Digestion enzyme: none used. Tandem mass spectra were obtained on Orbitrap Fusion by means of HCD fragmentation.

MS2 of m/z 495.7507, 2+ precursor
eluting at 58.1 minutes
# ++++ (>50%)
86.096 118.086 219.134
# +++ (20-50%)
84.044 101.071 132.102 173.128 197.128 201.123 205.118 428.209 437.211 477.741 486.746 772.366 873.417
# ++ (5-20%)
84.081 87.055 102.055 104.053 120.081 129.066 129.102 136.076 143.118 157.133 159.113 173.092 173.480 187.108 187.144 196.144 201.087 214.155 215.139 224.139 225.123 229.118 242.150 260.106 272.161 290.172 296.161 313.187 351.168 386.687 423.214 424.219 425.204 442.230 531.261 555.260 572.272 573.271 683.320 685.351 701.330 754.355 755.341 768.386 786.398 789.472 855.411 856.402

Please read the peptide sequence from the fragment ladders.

The precursor, m/z 495.7507 with charge state 2+, has neutral mass 989.487 Da.

Series: y; read from: C-terminus; start: water plus a proton (19.018):
y1 118.086: +99.068 = V
y2 219.134: +101.048 = T
y3 290.172: +71.038 = A
Step from the last y ion to MH+: 700.32 = residues not identified by this step

b ions: N-terminus first, starting mass one proton (1.007):
b2 242.150: +241.143 = tentatively L/I + Q, order unknown
b3 313.187: +71.037 = A
b4 442.230: +129.043 = E
b5 573.271: +131.041 = M
b6 701.330: +128.059 = Q
b7 772.366: +71.036 = A
b8 873.417: +101.051 = T
How far from the last b ion to MH+ minus water? 99.07 = V

These steps get as far as <gap 241.143>AEMQATV, leaving the gaps open.

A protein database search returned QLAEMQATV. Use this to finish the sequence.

Gap 241.143 -> QL (241.143)
Calculated mass 989.485 Da; observed 989.487 Da.

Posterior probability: 0.99
Fragment assignments: Imm-E-H2O 84.04, Imm-L/I 86.10, a1 101.07, Imm-E 102.06, Imm-M 104.05, y1 118.09, internal AT 173.09, internal AE 201.09, y2-H2O 201.12, a2 214.16, y2 219.13, b2-H2O 224.14, b2-NH3 225.12, b2 242.15, internal MQ 260.11, y3-H2O 272.16, y3 290.17, b3-NH3 296.16, b3 313.19, b4-H2O 424.22, b4-NH3 425.20, b4 442.23, p-H2O++ 486.75, y5-H2O 531.26, b5-H2O 555.26, b5 573.27, b6-H2O 683.32, b6 701.33, b7-H2O 754.36, b7-NH3 755.34, b7 772.37, b8-H2O 855.41, b8 873.42